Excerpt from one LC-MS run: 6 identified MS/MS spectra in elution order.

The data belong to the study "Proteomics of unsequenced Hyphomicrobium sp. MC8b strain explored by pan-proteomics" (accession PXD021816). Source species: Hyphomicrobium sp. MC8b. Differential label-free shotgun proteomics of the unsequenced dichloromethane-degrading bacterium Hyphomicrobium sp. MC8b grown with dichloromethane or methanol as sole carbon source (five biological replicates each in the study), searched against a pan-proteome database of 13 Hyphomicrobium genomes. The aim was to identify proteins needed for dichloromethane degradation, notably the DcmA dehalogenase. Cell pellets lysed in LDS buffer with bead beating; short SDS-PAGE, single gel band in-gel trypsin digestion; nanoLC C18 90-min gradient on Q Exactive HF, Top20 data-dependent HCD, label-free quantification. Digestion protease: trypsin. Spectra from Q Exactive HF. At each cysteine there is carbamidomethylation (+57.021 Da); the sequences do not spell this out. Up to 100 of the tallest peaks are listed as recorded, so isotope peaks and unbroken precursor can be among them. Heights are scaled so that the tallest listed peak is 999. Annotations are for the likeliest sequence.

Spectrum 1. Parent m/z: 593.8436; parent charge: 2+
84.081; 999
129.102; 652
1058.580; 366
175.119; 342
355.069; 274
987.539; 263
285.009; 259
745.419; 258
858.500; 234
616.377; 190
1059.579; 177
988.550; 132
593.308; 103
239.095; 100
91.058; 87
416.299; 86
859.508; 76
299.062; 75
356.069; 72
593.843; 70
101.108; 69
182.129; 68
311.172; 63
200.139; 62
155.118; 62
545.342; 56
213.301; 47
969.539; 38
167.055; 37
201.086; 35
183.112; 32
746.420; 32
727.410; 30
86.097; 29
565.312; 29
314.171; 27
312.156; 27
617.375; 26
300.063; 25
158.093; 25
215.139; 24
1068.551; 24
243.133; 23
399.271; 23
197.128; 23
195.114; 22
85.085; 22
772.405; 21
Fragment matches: 175.12 y1 +R, 416.30 y3 +IK, 545.34 y4 +E, 616.38 y5 +A, 745.42 y6 +E, 858.50 y7 +L, 987.54 y8 +E, 1058.58 y9 +A, 200.14 b2 +KA, 158.09 y1-NH3, 399.27 y3-NH3, 727.41 y6-H2O, 969.54 y8-H2O, 182.13 b2-H2O, 183.11 b2-NH3, 311.17 b3-H2O, 312.16 b3-NH3, 101.11 a1, 593.84 precursor^2+, 201.09 int(AE), 215.14 int(EL-CO), 243.13 int(EL), 314.17 int(AEL), 84.08 imm(K-NH3), 86.10 imm(L/I), 85.09 imm(K-NH3) isotope, 617.38 y5 isotope, 746.42 y6 isotope, 859.51 y7 isotope, 988.55 y8 isotope, 1059.58 y9 isotope
Potential peptides:
1) KAELEAEIKR, 99%
Error: +0.8 ppm
Bond coverage: 8 of 9
Observed mass: 1185.673 Da

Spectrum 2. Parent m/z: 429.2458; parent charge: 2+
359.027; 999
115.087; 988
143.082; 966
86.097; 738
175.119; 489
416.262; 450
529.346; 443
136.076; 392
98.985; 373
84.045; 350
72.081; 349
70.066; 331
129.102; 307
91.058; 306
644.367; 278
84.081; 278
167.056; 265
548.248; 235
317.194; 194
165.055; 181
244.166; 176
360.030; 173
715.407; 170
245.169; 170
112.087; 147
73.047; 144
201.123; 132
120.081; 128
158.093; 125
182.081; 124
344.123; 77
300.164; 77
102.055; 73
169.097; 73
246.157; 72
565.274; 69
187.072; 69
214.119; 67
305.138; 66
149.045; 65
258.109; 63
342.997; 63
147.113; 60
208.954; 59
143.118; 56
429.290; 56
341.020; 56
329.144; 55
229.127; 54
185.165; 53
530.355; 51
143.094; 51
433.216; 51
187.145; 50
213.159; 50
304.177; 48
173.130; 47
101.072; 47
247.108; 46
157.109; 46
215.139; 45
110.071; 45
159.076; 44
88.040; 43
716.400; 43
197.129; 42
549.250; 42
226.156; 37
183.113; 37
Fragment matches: 175.12 y1 +R, 246.16 y2 +A, 317.19 y3 +A, 416.26 y4 +V, 529.35 y5 +I, 644.37 y6 +D, 715.41 y7 +A, 143.08 b2 +AA, 214.12 b3 +A, 329.14 b4 +D, 157.11 y1-H2O, 158.09 y1-NH3, 229.13 y2-NH3, 300.16 y3-NH3, 115.09 a2, 159.08 int(AD-CO), 185.17 int(IV-CO), 187.07 int(AD), 213.16 int(IV), 258.11 int(AAD), 72.08 imm(V), 86.10 imm(L/I), 88.04 imm(D), 112.09 imm(R-NH3)
Potential peptides:
1) AAADIVAAR, 99%
Error: +0.4 ppm
Bond coverage: 7 of 8
Observed mass: 856.477 Da

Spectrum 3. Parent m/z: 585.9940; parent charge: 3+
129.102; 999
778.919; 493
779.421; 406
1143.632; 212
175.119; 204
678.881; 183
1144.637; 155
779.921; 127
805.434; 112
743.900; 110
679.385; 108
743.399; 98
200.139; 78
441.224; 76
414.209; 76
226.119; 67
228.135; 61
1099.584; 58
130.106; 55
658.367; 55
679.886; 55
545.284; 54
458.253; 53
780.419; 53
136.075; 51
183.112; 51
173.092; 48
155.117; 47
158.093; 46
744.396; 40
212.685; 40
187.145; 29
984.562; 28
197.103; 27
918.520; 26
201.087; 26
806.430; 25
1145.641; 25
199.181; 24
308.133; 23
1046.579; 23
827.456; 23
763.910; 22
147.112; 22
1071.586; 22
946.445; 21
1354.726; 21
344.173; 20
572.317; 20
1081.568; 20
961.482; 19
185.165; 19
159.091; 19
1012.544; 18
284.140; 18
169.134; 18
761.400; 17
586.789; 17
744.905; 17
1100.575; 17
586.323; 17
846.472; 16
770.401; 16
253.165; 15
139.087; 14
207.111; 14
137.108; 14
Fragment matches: 175.12 y1 +R, 458.25 y3 +PW, 545.28 y4 +S, 658.37 y5 +L, 805.43 y6 +F, 918.52 y7 +I, 1046.58 y8 +Q, 1143.63 y9 +P, 572.32 y9^2+, 678.88 y11^2+ +GR, 743.40 y12^2+ +E, 778.92 y13^2+ +A, 200.14 b2 +AK, 158.09 y1-NH3, 344.17 y2-NH3, 441.22 y3-NH3, 770.40 y13-NH3^2+, 183.11 b2-NH3, 253.17 b3-H2O, 173.09 int(AE-CO), 201.09 int(AE), 226.12 int(PQ), 284.14 int(PW), 414.21 int(AEGR), 159.09 imm(W), 679.39 y11^2+ isotope, 679.89 y11^2+ 2nd isotope, 743.90 y12^2+ isotope, 744.40 y12^2+ 2nd isotope, 779.42 y13^2+ isotope, 779.92 y13^2+ 2nd isotope, 780.42 y13^2+ 3rd isotope, 806.43 y6 isotope, 1144.64 y9 isotope, 1145.64 y9 2nd isotope
Potential peptides:
1) AKAEGRPQIFLSPWR, 99%
Error: +1.2 ppm
Bond coverage: 11 of 14
Observed mass: 1754.960 Da

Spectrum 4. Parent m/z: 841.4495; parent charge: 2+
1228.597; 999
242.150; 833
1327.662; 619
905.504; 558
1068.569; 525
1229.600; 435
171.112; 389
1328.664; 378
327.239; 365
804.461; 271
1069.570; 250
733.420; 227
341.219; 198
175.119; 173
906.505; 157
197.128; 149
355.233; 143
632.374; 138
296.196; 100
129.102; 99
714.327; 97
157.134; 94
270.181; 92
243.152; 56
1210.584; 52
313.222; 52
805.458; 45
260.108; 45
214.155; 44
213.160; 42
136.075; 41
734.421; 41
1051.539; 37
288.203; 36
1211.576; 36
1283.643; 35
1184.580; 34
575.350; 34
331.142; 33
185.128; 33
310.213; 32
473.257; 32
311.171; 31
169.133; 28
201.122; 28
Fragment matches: 175.12 y1 +R, 288.20 y2 +L, 575.35 y5 +STV, 632.37 y6 +G, 733.42 y7 +T, 804.46 y8 +A, 905.50 y9 +T, 1068.57 y10 +Y, 1228.60 y11 +C, 1327.66 y12 +V, 171.11 b2 +LG, 242.15 b3 +A, 355.23 b4 +I, 1051.54 y10-NH3, 1210.58 y11-H2O, 214.16 a3, 327.24 a4, 157.13 int(AI-CO), 185.13 int(AI), 201.12 int(TV), 213.16 int(IV), 260.11 int(VC), 341.22 int(GAIV), 136.08 imm(Y), 243.15 b3 isotope, 734.42 y7 isotope, 805.46 y8 isotope, 906.51 y9 isotope, 1069.57 y10 isotope, 1229.60 y11 isotope, 1328.66 y12 isotope
Potential peptides:
1) LGAIVCYTATGSTVLR, 99%
Error: -1.5 ppm
Bond coverage: 12 of 15
Observed mass: 1680.884 Da

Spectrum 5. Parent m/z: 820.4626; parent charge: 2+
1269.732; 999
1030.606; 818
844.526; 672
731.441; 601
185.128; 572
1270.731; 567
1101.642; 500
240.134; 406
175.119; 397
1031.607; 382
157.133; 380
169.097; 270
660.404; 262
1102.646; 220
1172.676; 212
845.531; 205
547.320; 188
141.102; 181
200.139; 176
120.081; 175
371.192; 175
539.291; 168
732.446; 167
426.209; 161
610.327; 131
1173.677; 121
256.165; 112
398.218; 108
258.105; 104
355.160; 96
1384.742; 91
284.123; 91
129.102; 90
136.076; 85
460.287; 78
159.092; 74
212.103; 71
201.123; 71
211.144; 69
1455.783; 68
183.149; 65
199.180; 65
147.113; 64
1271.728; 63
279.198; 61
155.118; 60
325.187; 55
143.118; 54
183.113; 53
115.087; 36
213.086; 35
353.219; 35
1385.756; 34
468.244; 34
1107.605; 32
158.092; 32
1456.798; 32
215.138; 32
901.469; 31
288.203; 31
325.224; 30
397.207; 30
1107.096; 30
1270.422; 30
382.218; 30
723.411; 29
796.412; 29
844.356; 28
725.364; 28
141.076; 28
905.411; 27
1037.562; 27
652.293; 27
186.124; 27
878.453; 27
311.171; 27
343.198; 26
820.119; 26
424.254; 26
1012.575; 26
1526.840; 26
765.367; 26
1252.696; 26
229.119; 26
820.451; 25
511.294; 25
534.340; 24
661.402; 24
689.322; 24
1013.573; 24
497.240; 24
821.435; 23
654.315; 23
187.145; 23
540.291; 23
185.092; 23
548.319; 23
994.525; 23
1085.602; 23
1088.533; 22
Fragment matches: 175.12 y1 +R, 288.20 y2 +I, 1101.64 y10, 1172.68 y11 +A, 1269.73 y12 +P, 1384.74 y13 +D, 1455.78 y14 +A, 1526.84 y15 +A, 185.13 b2 +LA, 256.17 b3 +A, 371.19 b4 +D, 468.24 b5 +P, 158.09 y1-NH3, 1252.70 y12-NH3, 157.13 a2, 343.20 a4, 284.12 int(ADP), 355.16 int(AADP), 159.09 imm(W), 1102.65 y10 isotope, 1173.68 y11 isotope, 1270.73 y12 isotope, 1271.73 y12 2nd isotope, 1385.76 y13 isotope, 1456.80 y14 isotope
Potential peptides:
1) LAADPATWLALSAAIR, 98%
Error: +0.8 ppm
Bond coverage: 8 of 15
Observed mass: 1638.911 Da

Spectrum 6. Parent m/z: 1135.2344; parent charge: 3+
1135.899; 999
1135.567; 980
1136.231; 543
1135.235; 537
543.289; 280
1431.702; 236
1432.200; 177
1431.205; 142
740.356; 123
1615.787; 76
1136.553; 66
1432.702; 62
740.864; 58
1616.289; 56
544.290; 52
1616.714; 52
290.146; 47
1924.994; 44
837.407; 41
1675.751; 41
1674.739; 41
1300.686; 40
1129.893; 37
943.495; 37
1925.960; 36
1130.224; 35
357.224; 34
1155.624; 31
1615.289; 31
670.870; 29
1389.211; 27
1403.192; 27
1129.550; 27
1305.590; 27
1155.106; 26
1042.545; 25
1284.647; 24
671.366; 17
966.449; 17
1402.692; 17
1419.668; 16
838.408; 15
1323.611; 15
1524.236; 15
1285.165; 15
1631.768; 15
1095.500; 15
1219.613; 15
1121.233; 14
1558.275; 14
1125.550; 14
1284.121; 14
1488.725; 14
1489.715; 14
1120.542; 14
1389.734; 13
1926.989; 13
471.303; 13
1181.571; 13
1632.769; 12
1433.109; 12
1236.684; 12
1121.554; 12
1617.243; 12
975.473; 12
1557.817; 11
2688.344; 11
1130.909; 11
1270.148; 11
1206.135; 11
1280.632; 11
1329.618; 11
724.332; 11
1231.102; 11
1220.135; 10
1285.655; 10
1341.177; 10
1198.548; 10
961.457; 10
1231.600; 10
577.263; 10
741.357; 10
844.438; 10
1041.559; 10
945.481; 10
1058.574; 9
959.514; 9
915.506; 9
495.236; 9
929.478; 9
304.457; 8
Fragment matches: 290.15 y2 +DR, 577.26 y5 +GTE, 724.33 y6 +F, 837.41 y7 +L, 966.45 y8 +E, 1095.50 y9 +E, 1323.61 y11 +VE, 740.36 y12^2+ +R, 961.46 y16^2+, 1181.57 y21^2+, 1231.10 y22^2+ +V, 1280.63 y23^2+ +V, 1402.69 y25^2+ +PF, 1431.21 y26^2+ +G, 1488.73 y27^2+ +D, 1524.24 y28^2+ +A, 357.22 b3 +SLR, 543.29 b5 +AD, 844.44 b8 +GPF, 943.50 b9 +V, 670.87 b13^2+, 1924.99 b19, 1155.11 b22^2+ +RVE, 1219.61 b23^2+ +E, 1615.29 b30^2+, 1305.59 y11-H2O, 1674.74 y14-NH3, 915.51 a9, 1129.55 precursor-NH3^3+, 1135.24 precursor^3+, 544.29 b5 isotope, 671.37 b13^2+ isotope, 740.86 y12^2+ isotope, 838.41 y7 isotope, 1129.89 precursor-NH3^3+ isotope, 1130.22 precursor-NH3^3+ 2nd isotope, 1135.57 precursor^3+ isotope, 1135.90 precursor^3+ 2nd isotope, 1136.23 precursor^3+ 3rd isotope, 1231.60 y22^2+ isotope, 1403.19 y25^2+ isotope, 1431.70 y26^2+ isotope, 1432.20 y26^2+ 2nd isotope, 1432.70 y26^2+ 3rd isotope, 1615.79 b30^2+ isotope, 1616.29 b30^2+ 2nd isotope, 1675.75 y14-NH3 isotope
Potential peptides:
1) SLRADGPFVVLNAAAMVPDRVEEELFGTEDR, 99%
Error: -1.9 ppm
Bond coverage: 18 of 30
Observed mass: 3402.681 Da